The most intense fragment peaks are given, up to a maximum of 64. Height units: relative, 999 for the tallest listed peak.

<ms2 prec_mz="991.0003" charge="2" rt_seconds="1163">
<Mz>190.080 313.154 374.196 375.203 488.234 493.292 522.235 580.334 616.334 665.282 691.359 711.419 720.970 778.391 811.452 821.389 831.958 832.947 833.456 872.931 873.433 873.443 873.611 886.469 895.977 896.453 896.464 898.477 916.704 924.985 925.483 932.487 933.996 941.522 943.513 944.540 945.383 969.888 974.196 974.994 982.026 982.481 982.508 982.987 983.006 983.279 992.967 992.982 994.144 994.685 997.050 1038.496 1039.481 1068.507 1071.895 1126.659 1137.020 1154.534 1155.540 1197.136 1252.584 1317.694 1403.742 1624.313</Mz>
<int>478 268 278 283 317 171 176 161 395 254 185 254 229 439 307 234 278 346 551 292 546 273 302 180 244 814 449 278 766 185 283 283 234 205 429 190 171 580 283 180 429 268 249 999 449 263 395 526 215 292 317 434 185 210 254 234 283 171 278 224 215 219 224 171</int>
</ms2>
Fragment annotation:
ion	m/z
y2	190.08
y6	665.28
y9	1038.50
y11	1252.58
y15++	872.93
b3	374.20
b4	488.23
b5	616.33
b8	943.51
b12	1403.74
b14++	831.96
b15++	896.46
b16++	924.99
b7-NH3	811.45
b8-H2O	925.48
precursor-NH3++	982.48
int(HNKL)	493.29
y15++ M+1	873.43
Leading candidate: HVHNKLVDPLYSMKEGN, probability 0.99
Molecular formula: C87H137N25O26S | Theoretical neutral mass: 1979.9887 Da | Error: -1.4 ppm | Matched intensity: 29% | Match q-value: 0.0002 | Protein: Glucosamine-6-phosphate deaminase 2 (Gnpda2, Q9CRC9) | Residues: 260-276 | Taxon: Mus musculus | Order not shown by the fragments: H1-V2, V7-D8, P9-Y11, M13-K14

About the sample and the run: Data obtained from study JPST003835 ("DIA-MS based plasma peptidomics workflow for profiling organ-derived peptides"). Sample from Mus musculus. Conditions of this sample: material: kidney; extract: endogenous peptide extract. Peptides analyzed as is, no protease digest. Run on timsTOF HT.